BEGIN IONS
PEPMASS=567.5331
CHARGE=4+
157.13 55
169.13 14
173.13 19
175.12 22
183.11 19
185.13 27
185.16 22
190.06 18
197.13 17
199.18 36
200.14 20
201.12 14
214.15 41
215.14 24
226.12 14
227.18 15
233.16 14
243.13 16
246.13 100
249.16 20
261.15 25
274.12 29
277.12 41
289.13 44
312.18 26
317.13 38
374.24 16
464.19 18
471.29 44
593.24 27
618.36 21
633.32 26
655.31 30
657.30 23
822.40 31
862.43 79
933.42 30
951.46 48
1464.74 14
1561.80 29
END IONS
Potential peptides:
- (+57.02)-C(+57.02)VFELPAENAKPHDVEINK [weak, 40%]
Neutral mass: 2266.103 Da
Identified fragments:
261.15,y2
374.24,y3
1464.74,y13
1561.80,y14
317.13,b2
464.19,b3
593.24,b4
190.06,a1
289.13,a2

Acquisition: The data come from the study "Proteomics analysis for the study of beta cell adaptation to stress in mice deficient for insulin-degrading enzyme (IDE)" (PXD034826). Organism of origin: Mus musculus. Sample details: strain: NOD; material: pancreatic islets. Digestion of the proteins employed trypsin. The spectra were recorded on timsTOF. Charge deconvolution was applied to those fragments whose charge was readable.